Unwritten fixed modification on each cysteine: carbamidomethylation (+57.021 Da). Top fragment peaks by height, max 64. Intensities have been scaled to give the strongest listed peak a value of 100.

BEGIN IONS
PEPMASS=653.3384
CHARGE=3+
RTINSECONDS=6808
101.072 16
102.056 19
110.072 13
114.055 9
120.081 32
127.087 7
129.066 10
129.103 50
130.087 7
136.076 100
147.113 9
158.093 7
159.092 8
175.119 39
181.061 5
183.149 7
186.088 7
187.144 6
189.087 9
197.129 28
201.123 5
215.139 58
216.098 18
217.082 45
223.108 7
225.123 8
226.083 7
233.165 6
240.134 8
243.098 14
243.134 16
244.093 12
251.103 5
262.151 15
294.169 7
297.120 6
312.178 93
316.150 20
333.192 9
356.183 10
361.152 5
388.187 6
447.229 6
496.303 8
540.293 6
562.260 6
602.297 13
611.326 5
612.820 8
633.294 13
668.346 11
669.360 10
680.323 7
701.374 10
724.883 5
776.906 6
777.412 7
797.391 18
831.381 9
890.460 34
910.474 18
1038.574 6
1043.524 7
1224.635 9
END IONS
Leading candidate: ELYSQLGEKLEQLDHR [0.99]
Mods: none
Chemical formula: C85H136N24O29
Precursor mass error: +1.5 ppm
Share of listed intensity explained: 53%
Bond coverage: 11 of 15
Organism: Homo sapiens
Observed mass: 1956.993 Da
Residues the ladder does not order: E1-L2, S4-Q5, G7-E8, L13-D14
Annotation: 101.07: imm. Q, 102.06: a1, 110.07: imm. H, 136.08: imm. Y, 158.09: y1-NH3, 175.12: y1, 215.14: a2, 216.10: internal SQ, 223.11: internal YS-CO, 225.12: b2-H2O, 243.13: b2, 251.10: internal YS, 294.17: y2-H2O, 312.18: y2, 388.19: b3-H2O, 447.23: y7-NH3^2+, 540.29: y4, 612.82: y10^2+, 668.35: y5, 669.36: y11^2+, 724.88: y12-NH3^2+, 776.91: y13^2+, 777.41: y13^2+ isotope, 797.39: y6, 910.47: y7, 1038.57: y8, 1224.64: y10

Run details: The specimen is from Homo sapiens. Sample conditions: strain: primary human umbilical vein endothelial cells (HUVEC); material: cells; extract: nuclear protein fraction; treatment: untreated control; method: Q Exactive, data-dependent label-free. Proteolysis was carried out with trypsin. How were the ions fragmented? By HCD.